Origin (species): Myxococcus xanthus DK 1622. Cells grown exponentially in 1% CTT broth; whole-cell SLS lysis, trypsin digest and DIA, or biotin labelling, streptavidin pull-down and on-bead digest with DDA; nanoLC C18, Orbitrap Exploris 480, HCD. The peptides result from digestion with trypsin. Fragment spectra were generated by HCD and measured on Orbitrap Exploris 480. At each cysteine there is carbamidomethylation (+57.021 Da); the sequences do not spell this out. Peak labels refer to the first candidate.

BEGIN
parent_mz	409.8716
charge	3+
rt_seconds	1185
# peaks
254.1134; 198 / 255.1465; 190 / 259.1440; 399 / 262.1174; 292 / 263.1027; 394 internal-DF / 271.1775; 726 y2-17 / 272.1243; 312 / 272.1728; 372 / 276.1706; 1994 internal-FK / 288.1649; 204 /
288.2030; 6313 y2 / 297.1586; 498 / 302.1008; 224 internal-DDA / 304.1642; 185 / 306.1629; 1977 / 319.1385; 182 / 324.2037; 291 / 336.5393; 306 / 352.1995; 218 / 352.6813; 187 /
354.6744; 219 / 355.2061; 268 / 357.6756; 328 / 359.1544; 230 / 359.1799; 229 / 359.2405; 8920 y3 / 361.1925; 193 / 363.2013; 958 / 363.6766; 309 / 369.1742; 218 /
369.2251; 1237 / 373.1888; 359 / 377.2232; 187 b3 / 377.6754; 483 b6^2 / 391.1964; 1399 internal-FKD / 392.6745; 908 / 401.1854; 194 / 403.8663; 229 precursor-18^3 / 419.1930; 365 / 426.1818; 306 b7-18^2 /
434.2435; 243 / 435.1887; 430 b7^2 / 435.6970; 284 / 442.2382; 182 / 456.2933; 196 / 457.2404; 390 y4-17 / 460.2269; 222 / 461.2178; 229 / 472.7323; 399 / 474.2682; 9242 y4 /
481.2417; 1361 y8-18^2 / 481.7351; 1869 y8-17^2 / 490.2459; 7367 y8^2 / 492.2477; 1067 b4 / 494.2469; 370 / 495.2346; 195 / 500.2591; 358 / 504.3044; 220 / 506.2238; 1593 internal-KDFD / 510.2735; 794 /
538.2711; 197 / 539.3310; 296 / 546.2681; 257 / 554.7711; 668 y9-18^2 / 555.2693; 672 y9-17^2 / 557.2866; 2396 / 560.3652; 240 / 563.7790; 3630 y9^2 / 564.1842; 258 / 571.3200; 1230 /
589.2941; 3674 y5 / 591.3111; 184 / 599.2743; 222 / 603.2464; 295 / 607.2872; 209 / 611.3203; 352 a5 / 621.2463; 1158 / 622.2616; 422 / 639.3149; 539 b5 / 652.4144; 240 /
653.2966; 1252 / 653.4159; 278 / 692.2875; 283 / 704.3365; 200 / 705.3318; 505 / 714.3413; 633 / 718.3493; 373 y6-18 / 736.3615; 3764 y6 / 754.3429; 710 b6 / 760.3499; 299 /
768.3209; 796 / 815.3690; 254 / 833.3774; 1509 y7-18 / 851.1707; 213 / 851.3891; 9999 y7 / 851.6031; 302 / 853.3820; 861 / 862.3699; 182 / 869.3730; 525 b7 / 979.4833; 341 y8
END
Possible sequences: {"TFKDFDDAIR": 0.99}
Elemental formula: C55H82N14O18
Calculated mass: 1226.5932 Da
Error: -0.1 ppm
Backbone bonds with an ion: 8 of 9
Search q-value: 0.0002
Protein match: Aldehyde dehydrogenase family protein (MXAN_5040, Q1D2C8)
Measured neutral mass: 1226.593 Da
Specificity: one end was not made by the enzyme